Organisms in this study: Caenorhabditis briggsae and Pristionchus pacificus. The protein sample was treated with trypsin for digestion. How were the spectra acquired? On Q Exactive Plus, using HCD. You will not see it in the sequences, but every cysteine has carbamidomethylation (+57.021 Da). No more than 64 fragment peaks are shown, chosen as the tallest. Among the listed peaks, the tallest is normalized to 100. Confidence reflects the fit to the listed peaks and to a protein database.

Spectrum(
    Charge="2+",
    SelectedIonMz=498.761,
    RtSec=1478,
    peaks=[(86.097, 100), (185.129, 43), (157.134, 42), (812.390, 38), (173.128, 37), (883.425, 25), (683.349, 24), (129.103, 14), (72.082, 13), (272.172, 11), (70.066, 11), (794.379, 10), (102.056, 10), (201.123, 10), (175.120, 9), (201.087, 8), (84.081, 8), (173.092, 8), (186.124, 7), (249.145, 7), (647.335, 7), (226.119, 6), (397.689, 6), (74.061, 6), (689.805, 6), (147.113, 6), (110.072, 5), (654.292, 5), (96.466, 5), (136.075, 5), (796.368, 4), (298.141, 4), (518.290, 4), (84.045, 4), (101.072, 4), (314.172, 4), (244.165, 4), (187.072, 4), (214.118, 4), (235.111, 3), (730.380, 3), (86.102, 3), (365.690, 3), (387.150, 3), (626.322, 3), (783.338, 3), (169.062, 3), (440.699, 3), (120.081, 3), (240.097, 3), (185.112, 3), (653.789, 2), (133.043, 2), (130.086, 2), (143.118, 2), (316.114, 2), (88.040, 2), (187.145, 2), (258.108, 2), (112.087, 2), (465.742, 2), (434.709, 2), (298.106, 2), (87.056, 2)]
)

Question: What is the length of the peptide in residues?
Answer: 9 residues long.

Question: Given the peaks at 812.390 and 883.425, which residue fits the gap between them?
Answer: Spacing 71.035 -> alanine (A), residue mass 71.037.

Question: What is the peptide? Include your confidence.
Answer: IAEGEPQPR, probability 0.99

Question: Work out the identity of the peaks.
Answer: 70.066 P immonium, 84.045 E-H2O immonium, 86.097 L/I immonium, 101.072 Q immonium, 102.056 E immonium, 112.087 R-NH3 immonium, 157.134 a2+, 169.062 EG-H2O internal, 173.092 AE-CO internal, 175.120 y1+, 185.129 b2+, 187.072 EG internal, 201.087 AE internal, 226.119 PQ internal, 240.097 AEG-H2O internal, 249.145 y4++, 258.108 AEG internal, 272.172 y2+, 298.106 EGE-H2O internal, 314.172 b3+, 316.114 EGE internal, 387.150 AEGE internal, 397.689 y7-H2O++, 626.322 y5+, 683.349 y6+, 794.379 y7-H2O+, 812.390 y7+, 883.425 y8+

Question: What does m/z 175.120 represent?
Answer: The signal at m/z 175.120 is annotated y1+: the last residue (R), charge 1+.

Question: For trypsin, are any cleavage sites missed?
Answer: Zero.

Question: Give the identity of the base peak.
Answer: Assignment for m/z 86.097: L/I immonium, i.e. the immonium ion of leucine or isoleucine.